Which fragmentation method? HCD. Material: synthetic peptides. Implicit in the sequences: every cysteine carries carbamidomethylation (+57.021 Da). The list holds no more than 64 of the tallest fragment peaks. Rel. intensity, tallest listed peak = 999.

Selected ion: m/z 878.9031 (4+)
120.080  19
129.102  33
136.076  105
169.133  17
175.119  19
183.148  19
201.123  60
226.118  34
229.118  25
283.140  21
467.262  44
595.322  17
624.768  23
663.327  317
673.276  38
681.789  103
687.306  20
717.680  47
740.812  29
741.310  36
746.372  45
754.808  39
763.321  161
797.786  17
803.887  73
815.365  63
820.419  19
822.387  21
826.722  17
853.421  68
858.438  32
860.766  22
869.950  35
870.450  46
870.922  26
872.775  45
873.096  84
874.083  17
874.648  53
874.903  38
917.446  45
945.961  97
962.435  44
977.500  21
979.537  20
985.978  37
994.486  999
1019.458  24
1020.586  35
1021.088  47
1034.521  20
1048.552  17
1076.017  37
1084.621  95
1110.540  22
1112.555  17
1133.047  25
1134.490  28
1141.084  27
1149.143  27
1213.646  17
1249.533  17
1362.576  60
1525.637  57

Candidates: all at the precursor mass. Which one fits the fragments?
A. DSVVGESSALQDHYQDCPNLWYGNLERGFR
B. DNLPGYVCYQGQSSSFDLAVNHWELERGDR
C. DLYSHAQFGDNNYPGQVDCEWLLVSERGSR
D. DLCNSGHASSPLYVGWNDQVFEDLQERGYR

C, namely DLYSHAQFGDNNYPGQVDCEWLLVSERGSR. Matched b and y fragment ions: 1 for A, 1 for B, 22 for C and 2 for D.

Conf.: secure, 99%
Fragment assignments: 175.119: y1 +R; 746.372: y12 2+; 803.887: y13 2+ +D; 853.421: y14 2+ +V; 917.446: y15 2+ +Q; 945.961: y16 2+ +G; 994.486: y17 2+ +P; 663.327: y17 3+; 1076.017: y18 2+ +Y; 717.680: y18 3+; 1133.047: y19 2+ +N; 229.118: b2 +DL; 687.306: b6; 815.365: b7 +Q; 962.435: b8 +F; 1019.458: b9 +G; 1134.490: b10 +D; 624.768: b11 2+ +N; 1362.576: b12 +N; 681.789: b12 2+; 1525.637: b13 +Y; 763.321: b13 2+; 985.978: y17-NH3 2+; 673.276: b12-NH3 2+; 754.808: b13-NH3 2+; 201.123: a2; 874.648: parent-NH3 4+; 283.140: PGQ internal; 120.080: immonium F; 136.076: immonium Y; 874.903: parent-NH3 4+ M+1